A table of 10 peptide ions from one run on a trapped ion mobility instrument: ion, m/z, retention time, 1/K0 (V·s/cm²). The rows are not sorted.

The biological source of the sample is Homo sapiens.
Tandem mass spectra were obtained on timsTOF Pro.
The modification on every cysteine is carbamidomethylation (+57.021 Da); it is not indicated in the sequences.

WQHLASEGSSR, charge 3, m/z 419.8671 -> 1/K0 0.770, RT 19.8 min
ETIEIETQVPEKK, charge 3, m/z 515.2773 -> 1/K0 0.842, RT 38.9 min
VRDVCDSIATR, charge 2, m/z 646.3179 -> 1/K0 0.939, RT 26.2 min
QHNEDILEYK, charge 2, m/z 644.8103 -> 1/K0 0.971, RT 32.3 min
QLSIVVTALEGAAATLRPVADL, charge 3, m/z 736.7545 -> 1/K0 1.002, RT 110.1 min
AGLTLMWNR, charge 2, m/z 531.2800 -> 1/K0 0.862, RT 61.8 min
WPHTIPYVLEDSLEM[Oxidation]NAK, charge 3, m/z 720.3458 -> 1/K0 0.906, RT 75.3 min
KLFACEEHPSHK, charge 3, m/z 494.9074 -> 1/K0 0.822, RT 13.9 min
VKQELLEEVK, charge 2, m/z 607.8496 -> 1/K0 0.950, RT 34.1 min
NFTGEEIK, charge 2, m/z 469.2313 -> 1/K0 0.817, RT 28.7 min